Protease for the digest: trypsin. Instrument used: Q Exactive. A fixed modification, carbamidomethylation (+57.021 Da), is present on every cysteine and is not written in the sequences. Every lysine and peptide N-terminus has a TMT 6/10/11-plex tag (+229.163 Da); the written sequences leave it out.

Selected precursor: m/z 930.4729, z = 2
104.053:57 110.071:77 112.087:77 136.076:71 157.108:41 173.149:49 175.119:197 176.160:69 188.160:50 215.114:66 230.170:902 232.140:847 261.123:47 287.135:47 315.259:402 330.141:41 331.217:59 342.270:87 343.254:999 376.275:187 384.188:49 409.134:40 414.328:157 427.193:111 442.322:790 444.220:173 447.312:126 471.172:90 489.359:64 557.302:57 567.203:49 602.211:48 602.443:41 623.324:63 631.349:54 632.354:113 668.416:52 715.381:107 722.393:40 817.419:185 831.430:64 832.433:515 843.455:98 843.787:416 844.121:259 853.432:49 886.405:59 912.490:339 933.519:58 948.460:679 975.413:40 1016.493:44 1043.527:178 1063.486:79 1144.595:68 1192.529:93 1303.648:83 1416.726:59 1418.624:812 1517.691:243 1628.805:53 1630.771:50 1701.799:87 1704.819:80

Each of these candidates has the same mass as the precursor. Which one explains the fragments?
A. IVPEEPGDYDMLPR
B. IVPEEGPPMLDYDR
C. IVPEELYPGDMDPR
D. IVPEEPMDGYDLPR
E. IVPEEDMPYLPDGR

E
Matching the b and y ions to the spectrum gives 8 for A, 8 for B, 8 for C, 8 for D and 18 for E.

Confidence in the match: 0.99
Annotated peaks: 104.053 imm. M, 112.087 imm. R-NH3, 136.076 imm. Y, 157.108 y1-H2O, 175.119 y1, 215.114 y2-NH3, 230.170 intact tag, 232.140 y2, 261.123 internal-PY, 315.259 a1, 330.141 y3-NH3, 343.254 b1, 414.328 a2, 427.193 y4-NH3, 442.322 b2, 444.220 y4, 471.172 internal-PEED, 557.302 y5, 602.211 internal-PEEDM, 668.416 b4, 817.419 y7, 912.490 b6, 948.460 y8, 1043.527 b7, 1063.486 y9, 1192.529 y10, 1303.648 b9, 1416.726 b10, 1418.624 y12, 1517.691 y13, 1628.805 b12